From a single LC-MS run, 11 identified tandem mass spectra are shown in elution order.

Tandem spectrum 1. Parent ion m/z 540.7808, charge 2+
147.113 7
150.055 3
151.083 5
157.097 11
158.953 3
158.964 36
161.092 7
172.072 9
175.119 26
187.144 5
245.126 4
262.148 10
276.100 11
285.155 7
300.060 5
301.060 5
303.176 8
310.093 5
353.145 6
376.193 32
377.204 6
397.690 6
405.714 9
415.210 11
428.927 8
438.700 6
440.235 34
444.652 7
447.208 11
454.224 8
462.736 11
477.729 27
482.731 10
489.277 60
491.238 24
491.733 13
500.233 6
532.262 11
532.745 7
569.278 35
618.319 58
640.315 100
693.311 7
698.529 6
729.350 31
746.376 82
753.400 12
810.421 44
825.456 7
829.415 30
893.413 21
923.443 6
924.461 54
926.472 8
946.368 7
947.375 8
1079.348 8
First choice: GVNGLAEHQR (0.99)
Assignments: 640.32 -> y(5) | 924.46 -> y(8) | 810.42 -> y(7) | 569.28 -> y(4) | 440.24 -> y(3) | 175.12 -> y(1) | 753.40 -> y(6) | 532.26 -> p-NH3++ | 462.74 -> y(8)++ | 157.10 -> b(2) | 405.71 -> y(7)++ | 303.18 -> y(2) | 454.22 -> y(8)-NH3++ | 285.16 -> internal-NGL | 377.20 -> y(6)++

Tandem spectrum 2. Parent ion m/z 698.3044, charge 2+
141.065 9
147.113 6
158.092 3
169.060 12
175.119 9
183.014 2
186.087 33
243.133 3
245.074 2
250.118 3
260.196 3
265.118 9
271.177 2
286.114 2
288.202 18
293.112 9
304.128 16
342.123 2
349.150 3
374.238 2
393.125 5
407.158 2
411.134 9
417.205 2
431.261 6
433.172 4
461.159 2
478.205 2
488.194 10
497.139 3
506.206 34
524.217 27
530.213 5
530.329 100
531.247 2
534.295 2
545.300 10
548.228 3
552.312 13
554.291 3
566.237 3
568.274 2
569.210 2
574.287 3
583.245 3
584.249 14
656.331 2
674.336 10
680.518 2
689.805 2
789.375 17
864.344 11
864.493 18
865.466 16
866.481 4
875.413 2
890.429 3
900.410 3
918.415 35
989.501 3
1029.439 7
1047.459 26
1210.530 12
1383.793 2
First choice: ANYEEDENGNIK (0.99)
Assignments: 918.42 -> y(8) | 186.09 -> b(2) | 1047.46 -> y(9) | 789.38 -> y(7) | 169.06 -> b(2)-NH3 | 1210.53 -> y(10) | 545.30 -> y(5) | 1029.44 -> y(9)-H2O | 431.26 -> y(4) | 147.11 -> y(1) | 349.15 -> b(3) | 900.41 -> y(8)-H2O | 260.20 -> y(2) | 158.09 -> a(2) | 374.24 -> y(3) | 656.33 -> y(6)-H2O | 286.11 -> internal-NGN | 407.16 -> internal-NYE

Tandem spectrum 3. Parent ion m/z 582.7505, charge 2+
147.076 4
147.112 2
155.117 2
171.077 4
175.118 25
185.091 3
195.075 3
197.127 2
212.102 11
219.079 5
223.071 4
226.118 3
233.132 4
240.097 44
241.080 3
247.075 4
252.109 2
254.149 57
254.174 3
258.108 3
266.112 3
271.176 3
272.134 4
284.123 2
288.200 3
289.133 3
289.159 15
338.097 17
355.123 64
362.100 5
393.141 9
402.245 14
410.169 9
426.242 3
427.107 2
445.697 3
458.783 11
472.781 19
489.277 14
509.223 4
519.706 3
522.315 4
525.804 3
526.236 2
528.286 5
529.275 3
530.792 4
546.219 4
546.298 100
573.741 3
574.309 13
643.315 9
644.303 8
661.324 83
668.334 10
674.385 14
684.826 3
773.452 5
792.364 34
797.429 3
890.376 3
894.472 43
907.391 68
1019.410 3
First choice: EQDMDGSLNR (0.99)
Assignments: 546.30 -> y(5) | 661.32 -> y(6) | 907.39 -> y(8) | 355.12 -> b(3)-H2O | 240.10 -> b(2)-H2O | 792.36 -> y(7) | 175.12 -> y(1) | 289.16 -> y(2) | 489.28 -> y(4) | 402.25 -> y(3) | 643.32 -> y(6)-H2O | 644.30 -> y(6)-NH3 | 219.08 -> internal-DM-CO | 362.10 -> internal-DMD | 528.29 -> y(5)-H2O | 247.08 -> internal-DM | 272.13 -> y(2)-NH3 | 509.22 -> y(9)-H2O++ | 529.28 -> y(5)-NH3 | 258.11 -> b(2) | 241.08 -> b(2)-NH3 | 573.74 -> p-H2O++

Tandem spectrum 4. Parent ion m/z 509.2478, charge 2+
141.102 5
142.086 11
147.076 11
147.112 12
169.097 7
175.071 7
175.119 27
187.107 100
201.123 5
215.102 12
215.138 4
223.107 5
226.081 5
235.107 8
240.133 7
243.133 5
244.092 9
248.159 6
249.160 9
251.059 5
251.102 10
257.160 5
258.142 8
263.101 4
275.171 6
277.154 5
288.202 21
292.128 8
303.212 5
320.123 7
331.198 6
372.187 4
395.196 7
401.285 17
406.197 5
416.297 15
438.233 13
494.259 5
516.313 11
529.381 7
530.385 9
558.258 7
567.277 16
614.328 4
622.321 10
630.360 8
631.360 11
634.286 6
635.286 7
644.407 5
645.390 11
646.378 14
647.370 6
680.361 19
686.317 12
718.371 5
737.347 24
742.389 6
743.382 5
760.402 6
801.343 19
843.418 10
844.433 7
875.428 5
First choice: SSYLEYQK (0.99)
Assignments: 680.36 -> y(5) | 567.28 -> y(4) | 438.23 -> y(3) | 147.11 -> y(1) | 147.08 -> a(2) | 843.42 -> y(6) | 258.14 -> y(2)-NH3 | 175.07 -> b(2) | 320.12 -> b(3)-H2O | 275.17 -> y(2) | 257.16 -> y(2)-H2O

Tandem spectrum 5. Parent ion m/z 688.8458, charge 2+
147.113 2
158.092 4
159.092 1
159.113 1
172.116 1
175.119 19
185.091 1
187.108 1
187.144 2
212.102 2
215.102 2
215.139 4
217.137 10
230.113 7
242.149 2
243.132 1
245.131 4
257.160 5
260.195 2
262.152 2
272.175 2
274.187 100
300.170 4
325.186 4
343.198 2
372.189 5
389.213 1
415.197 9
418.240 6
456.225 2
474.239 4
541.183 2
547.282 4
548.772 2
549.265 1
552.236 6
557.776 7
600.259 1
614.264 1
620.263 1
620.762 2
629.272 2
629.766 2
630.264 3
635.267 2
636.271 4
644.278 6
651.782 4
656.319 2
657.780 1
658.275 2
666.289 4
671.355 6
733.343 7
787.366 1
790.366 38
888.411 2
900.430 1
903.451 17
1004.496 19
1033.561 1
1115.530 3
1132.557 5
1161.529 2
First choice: MLQTLGGEEGVSR (0.99)
Assignments: 790.37 -> y(8) | 175.12 -> y(1) | 1004.50 -> y(10) | 903.45 -> y(9) | 217.14 -> a(2) | 733.34 -> y(7) | 557.78 -> y(11)-H2O++ | 230.11 -> internal-QT | 418.24 -> y(4) | 1132.56 -> y(11) | 547.28 -> y(5) | 158.09 -> y(1)-NH3 | 245.13 -> b(2) | 325.19 -> internal-LQT-H2O | 215.14 -> internal-TL | 474.24 -> b(4) | 1115.53 -> b(11) | 212.10 -> internal-QT-H2O | 343.20 -> internal-LQT | 262.15 -> y(2) | 187.14 -> internal-TL-CO | 456.23 -> b(4)-H2O | 242.15 -> internal-LQ | 159.11 -> internal-VS-CO | 187.11 -> internal-VS

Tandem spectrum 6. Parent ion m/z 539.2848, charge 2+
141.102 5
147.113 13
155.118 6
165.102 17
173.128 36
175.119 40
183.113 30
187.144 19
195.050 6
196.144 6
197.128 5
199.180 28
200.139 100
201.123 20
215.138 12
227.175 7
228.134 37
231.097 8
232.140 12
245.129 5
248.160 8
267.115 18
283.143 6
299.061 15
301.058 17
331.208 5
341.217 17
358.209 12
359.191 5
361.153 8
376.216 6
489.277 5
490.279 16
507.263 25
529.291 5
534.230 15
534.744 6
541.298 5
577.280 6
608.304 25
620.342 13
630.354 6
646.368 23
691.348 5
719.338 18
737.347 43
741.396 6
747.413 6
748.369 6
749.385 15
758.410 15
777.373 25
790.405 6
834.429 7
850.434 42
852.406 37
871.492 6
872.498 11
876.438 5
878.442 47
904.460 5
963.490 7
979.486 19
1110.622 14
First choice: NLIETMQTK (0.99)
Assignments: 200.14 -> a(2) | 737.35 -> y(6) | 850.43 -> y(7) | 228.13 -> b(2) | 507.26 -> y(4) | 608.30 -> y(5) | 719.34 -> y(6)-H2O | 341.22 -> b(3) | 147.11 -> y(1) | 358.21 -> y(3)-H2O | 248.16 -> y(2) | 361.15 -> internal-TMQ | 376.22 -> y(3) | 245.13 -> y(4)-H2O++ | 359.19 -> y(3)-NH3

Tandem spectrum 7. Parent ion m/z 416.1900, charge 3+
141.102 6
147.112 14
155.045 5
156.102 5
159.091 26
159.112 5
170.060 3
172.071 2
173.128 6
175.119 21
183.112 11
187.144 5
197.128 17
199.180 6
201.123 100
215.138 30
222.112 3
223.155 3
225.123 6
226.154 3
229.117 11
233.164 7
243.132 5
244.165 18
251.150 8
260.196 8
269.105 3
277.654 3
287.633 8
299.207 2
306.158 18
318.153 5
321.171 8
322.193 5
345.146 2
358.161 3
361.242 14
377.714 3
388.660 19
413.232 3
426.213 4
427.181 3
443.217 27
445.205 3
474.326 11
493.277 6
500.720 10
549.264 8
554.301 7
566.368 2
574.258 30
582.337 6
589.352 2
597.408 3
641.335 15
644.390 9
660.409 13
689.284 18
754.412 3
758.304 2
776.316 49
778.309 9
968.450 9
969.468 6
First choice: DLELSDMHMR (0.99)
Assignments: 201.12 -> a(2) | 776.32 -> y(6) | 574.26 -> y(4) | 215.14 -> internal-LE-CO | 443.22 -> y(3) | 175.12 -> y(1) | 388.66 -> y(6)++ | 306.16 -> y(2) | 689.28 -> y(5) | 229.12 -> b(2) | 500.72 -> y(8)-H2O++ | 287.63 -> y(4)++ | 225.12 -> internal-LE-H2O | 243.13 -> internal-LE | 222.11 -> y(3)++ | 358.16 -> b(3) | 445.21 -> y(7)++ | 269.11 -> internal-MH | 758.30 -> y(6)-H2O | 345.15 -> y(5)++

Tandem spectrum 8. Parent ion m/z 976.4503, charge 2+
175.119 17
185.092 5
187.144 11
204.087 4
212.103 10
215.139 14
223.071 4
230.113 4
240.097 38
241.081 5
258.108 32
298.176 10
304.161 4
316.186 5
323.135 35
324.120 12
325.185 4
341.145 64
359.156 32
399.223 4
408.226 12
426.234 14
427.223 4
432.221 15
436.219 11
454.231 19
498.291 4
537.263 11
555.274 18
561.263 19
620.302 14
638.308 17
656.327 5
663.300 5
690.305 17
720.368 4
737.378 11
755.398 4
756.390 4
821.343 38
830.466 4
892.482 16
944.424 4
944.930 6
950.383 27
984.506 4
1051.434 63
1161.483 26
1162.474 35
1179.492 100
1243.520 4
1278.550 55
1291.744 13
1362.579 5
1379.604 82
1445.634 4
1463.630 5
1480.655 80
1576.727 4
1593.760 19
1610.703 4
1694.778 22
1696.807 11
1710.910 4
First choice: EQTLTTVQTEMEEQER (0.99)
Assignments: 1179.49 -> y(9) | 1379.60 -> y(11) | 1480.66 -> y(12) | 341.15 -> b(3)-H2O | 1051.43 -> y(8) | 1278.55 -> y(10) | 821.34 -> y(6) | 240.10 -> b(2)-H2O | 1162.47 -> y(9)-NH3 | 258.11 -> b(2) | 359.16 -> b(3) | 950.38 -> y(7) | 1161.48 -> y(9)-H2O | 1694.78 -> y(14) | 561.26 -> y(4) | 454.23 -> b(4)-H2O | 555.27 -> b(5)-H2O | 690.31 -> y(5) | 175.12 -> y(1) | 432.22 -> y(3) | 215.14 -> internal-TL | 187.14 -> internal-TL-CO | 298.18 -> internal-TLT-H2O | 316.19 -> internal-TLT | 656.33 -> b(6)-H2O | 1362.58 -> y(11)-NH3 | 241.08 -> b(2)-NH3 | 1463.63 -> y(12)-NH3 | 304.16 -> y(2) | 755.40 -> b(7)-H2O | 984.51 -> b(9)-H2O | 1576.73 -> y(13)-NH3 | 230.11 -> a(2)

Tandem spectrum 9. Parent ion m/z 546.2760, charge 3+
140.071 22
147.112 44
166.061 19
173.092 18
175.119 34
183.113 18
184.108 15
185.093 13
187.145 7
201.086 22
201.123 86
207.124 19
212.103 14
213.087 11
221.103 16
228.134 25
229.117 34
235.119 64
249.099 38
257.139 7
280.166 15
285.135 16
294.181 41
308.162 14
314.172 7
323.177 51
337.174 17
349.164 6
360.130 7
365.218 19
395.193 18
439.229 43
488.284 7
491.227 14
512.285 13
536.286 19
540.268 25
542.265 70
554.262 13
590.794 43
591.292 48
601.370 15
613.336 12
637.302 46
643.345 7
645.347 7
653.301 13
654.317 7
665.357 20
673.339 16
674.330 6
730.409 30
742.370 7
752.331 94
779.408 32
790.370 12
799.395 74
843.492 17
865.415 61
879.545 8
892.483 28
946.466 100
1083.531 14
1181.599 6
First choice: QTLNPHFGETFAFK (0.99)
Assignments: 946.47 -> y(8) | 799.40 -> y(7) | 542.27 -> y(9)++ | 591.29 -> y(10)++ iso1 | 147.11 -> y(1) | 439.23 -> b(4)-H2O | 590.79 -> y(10)++ | 294.18 -> y(2) | 540.27 -> p-H2O+++ | 536.29 -> b(5)-H2O | 365.22 -> y(3) | 183.11 -> y(3)++ | 337.17 -> b(6)-H2O++ | 673.34 -> b(6)-H2O | 212.10 -> b(2)-H2O | 1083.53 -> y(9) | 554.26 -> b(10)-H2O++ | 512.29 -> y(4) | 613.34 -> y(5) | 213.09 -> b(2)-NH3 | 742.37 -> y(6) | 674.33 -> b(6)-NH3 | 349.16 -> internal-NPH
Likely interfering peptide: AELNEFLTR/2 at m/z 546.79, with 175.12 -> y(1) | 201.09 -> b(2) | 314.17 -> b(3) | 665.36 -> y(5) | 779.41 -> y(6) | 892.48 -> y(7)

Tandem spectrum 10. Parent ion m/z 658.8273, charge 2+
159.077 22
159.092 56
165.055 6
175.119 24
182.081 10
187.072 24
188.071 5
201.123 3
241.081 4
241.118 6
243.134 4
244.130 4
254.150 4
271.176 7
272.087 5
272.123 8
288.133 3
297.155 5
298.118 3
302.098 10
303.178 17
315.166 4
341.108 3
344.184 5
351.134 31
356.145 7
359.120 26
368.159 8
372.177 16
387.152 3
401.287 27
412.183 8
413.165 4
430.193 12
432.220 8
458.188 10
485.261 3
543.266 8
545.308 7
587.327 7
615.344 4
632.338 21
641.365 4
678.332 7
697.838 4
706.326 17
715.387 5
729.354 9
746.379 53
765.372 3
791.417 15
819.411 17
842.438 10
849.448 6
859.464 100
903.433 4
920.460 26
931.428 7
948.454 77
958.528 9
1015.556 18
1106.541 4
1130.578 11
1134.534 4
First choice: DADGVLNSLEQR (0.99)
Assignments: 859.46 -> y(7) | 746.38 -> y(6) | 359.12 -> b(4) | 187.07 -> b(2) | 175.12 -> y(1) | 159.08 -> a(2) | 632.34 -> y(5) | 1015.56 -> y(9) | 303.18 -> y(2) | 430.19 -> a(5) | 1130.58 -> y(10) | 842.44 -> y(7)-NH3 | 458.19 -> b(5) | 302.10 -> b(3) | 958.53 -> y(8) | 729.35 -> y(6)-NH3 | 432.22 -> y(3) | 272.12 -> internal-DGV | 545.31 -> y(4) | 297.16 -> internal-LNS-H2O | 243.13 -> internal-LE | 315.17 -> internal-LNS | 201.12 -> internal-SL | 341.11 -> b(4)-H2O

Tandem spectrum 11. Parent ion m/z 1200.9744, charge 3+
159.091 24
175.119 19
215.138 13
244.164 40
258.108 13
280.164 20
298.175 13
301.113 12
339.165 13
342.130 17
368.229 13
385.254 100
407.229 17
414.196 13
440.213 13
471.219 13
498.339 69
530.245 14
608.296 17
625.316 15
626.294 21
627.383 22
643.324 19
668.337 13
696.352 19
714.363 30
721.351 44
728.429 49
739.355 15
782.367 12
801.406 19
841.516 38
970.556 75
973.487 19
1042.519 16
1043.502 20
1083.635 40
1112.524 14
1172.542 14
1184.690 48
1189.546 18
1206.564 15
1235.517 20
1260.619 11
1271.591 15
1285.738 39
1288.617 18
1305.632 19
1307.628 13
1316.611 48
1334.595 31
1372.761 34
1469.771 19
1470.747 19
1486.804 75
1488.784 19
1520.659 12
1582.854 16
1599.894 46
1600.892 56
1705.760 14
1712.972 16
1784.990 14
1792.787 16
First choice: GTIEELASNQYVINGEVAILNSTTIEITELPIR (0.99)
Assignments: 385.25 -> y(3) | 1486.80 -> y(13) | 970.56 -> y(8) | 498.34 -> y(4) | 1600.89 -> y(14) iso1 | 728.43 -> y(6) | 1184.69 -> y(10) | 1599.89 -> y(14) | 244.16 -> a(3) | 1083.64 -> y(9) | 1285.74 -> y(11) | 841.52 -> y(7) | 1372.76 -> y(12) | 714.36 -> b(7) | 627.38 -> y(5) | 1043.50 -> b(10) | 175.12 -> y(1) | 1305.63 -> b(12) | 1469.77 -> y(13)-NH3 | 801.41 -> b(8) | 643.32 -> b(6) | 696.35 -> b(7)-H2O | 1288.62 -> b(12)-NH3 | 1189.55 -> b(11)-NH3 | 1712.97 -> y(15) | 1582.85 -> y(14)-NH3 | 1206.56 -> b(11) | 625.32 -> b(6)-H2O | 530.25 -> b(5) | 368.23 -> y(3)-NH3 | 414.20 -> internal-INGE | 215.14 -> internal-TI | 301.11 -> internal-NGE

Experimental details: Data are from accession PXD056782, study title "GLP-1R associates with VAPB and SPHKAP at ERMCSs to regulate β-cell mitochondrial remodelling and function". The biological material was derived from Rattus norvegicus. The study asks how the activated GLP-1 receptor in pancreatic beta cells links to mitochondrial remodelling. Anti-FLAG co-immunoprecipitates from rat INS-1 832/3 cells stably expressing SNAP/FLAG-tagged human GLP-1R were analysed by label-free LC-MS/MS to define receptor interactors under vehicle versus brief agonist stimulation. Sample details: material: beta cell line (insulinoma cells); extract: anti-FLAG co-immunoprecipitate, on-bead tryptic digest. Protease: trypsin. MS/MS on Q Exactive, fragmentation by HCD.